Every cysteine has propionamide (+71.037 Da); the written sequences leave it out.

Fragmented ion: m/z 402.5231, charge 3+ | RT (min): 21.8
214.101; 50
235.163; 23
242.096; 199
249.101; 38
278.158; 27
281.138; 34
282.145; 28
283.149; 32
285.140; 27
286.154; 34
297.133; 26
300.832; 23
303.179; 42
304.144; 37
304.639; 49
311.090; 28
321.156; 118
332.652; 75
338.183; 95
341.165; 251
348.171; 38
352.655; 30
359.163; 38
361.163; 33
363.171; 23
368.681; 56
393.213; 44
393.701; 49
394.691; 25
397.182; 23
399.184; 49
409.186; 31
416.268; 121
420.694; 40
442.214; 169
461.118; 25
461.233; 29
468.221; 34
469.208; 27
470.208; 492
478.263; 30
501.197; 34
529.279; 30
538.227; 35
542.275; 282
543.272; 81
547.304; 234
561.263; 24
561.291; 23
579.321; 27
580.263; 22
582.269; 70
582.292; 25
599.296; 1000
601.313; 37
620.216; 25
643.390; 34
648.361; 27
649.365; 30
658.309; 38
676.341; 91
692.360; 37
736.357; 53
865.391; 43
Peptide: QMVE(-18.01)HGGFYR - 60%; else none of these - 40%
Precursor neutral mass: 1204.547 Da
Fragment ions: 242.096 b2-H2O; 249.101 int(E(-18.01)H); 321.156 y2-NH3; 332.652 b6++; 338.183 y2; 341.165 b3-H2O; 348.171 int(VE(-18.01)H); 361.163 b7++; 368.681 y6++; 442.214 a4; 468.221 y3-NH3; 470.208 b4; 542.275 y4; 582.269 y5-NH3; 599.296 y5; 736.357 y6

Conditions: The sample under study is from Homo sapiens. Experimental condition: material: cerebral cortex; clinical group: chronic traumatic encephalopathy; extract: sarkosyl-insoluble fraction. Peptides were generated by digestion with trypsin. Spectra were acquired on timsTOF Pro.